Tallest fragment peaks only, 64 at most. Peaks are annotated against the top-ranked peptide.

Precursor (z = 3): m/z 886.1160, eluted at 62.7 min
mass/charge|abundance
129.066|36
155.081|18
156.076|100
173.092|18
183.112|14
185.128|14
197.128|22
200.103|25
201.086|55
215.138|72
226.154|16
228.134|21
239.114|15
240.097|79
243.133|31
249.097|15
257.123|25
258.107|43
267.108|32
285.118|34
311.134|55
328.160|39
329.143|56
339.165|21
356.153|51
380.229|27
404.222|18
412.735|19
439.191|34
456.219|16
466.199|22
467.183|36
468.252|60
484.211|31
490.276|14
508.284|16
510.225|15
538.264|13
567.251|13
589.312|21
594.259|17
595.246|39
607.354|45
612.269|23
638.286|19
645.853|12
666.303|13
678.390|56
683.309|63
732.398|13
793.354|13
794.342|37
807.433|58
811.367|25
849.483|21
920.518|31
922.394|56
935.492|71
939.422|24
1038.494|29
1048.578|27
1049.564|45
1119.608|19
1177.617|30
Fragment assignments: y1 +H 156.076; y2 +E 285.118; y3 +A 356.153; y4 +Q 484.211; y5 +Q 612.269; y6 +A 683.309; y7 +Q 811.367; y8 +Q 939.422; y9 +V 1038.494; b2 +EL 243.133; b8 849.483; b9 +A 920.518; b10 +E 1049.564; b11 +Q 1177.617; b11^2 589.312; b12^2 +L 645.853; y2-18 267.108; y4-18 466.199; y4-17 467.183; y5-18 594.259; y5-17 595.246; y7-18 793.354; y7-17 794.342; y8-17 922.394; b7-18 732.398; a2 215.138; int(PG) 155.081; int(AE-28) 173.092; int(LA) 185.128; int(QA) 200.103; int(AE) 201.086; int(PK) 226.154; int(QV) 228.134; int(EQ-18) 240.097; int(QQ) 257.123; int(EQ) 258.107; int(AEQ-18) 311.134; int(QQA) 328.160; int(AEQ) 329.143; int(PGPK) 380.229; int(QQAQ) 456.219; int(PGPKQ) 508.284; int(PGPKQV) 607.354
Candidate: ELPGPKQVAEQLAEQVQQAQQAEH
Assignment confidence: 0.99
Runners-up: -
Modified residues: none
Elemental formula: C113H182N34O40
Explained intensity: 72%
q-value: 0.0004
Specificity: one end was not made by the enzyme

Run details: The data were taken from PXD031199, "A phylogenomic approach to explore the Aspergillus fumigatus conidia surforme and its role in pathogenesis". Sample conditions: material: conidial surface peptides (trypsin shaving); medium: potato dextrose agar. The proteins were cleaved with trypsin. Mass spectrometer used: Q Exactive HF.